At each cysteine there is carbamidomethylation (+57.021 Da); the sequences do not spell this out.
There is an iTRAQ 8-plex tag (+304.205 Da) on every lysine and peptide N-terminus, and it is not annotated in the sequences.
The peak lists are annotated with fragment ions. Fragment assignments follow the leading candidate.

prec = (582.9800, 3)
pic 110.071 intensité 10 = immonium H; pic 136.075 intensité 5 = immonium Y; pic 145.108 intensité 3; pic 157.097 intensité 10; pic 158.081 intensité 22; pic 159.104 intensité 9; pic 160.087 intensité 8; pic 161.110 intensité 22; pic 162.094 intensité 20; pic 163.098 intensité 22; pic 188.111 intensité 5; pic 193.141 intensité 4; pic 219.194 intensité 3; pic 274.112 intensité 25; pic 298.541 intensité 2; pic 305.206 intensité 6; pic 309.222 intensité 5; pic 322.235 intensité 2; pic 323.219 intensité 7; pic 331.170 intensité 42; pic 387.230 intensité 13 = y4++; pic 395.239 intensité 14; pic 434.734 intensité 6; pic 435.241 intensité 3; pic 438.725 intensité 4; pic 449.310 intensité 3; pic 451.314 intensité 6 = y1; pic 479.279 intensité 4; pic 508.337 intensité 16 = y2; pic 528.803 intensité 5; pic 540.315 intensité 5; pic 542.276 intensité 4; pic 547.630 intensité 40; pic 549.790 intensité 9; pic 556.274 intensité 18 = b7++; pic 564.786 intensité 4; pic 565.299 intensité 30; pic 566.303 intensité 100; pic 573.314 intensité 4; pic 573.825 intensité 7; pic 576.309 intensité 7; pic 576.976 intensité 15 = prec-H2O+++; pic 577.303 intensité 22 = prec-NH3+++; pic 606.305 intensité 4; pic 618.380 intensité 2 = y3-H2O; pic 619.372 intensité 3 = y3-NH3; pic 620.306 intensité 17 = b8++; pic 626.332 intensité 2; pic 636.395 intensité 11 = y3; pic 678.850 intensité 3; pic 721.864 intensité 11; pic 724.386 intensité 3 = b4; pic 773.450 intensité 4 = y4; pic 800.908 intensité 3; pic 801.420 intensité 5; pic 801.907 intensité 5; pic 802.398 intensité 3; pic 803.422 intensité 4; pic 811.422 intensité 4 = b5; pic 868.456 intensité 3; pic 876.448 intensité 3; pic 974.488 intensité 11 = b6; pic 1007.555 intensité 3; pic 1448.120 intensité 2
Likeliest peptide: SNFASYHQGK
Posterior probability: 99%
Competing matches: nothing close
PTMs: only the fixed ones | Theoretical neutral mass: 1745.9310 Da | Precursor mass error: -7.4 ppm | Intensity explained: 23% | Bond coverage: 6 of 9 | Species: Phaeodactylum tricornutum | Order not shown by the fragments: S1-A4

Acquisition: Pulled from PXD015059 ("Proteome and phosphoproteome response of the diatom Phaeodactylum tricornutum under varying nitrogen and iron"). The origin of the sample is Phaeodactylum tricornutum. Sample conditions: material: cells. Proteins were digested with trypsin. MS used: LTQ Orbitrap Velos.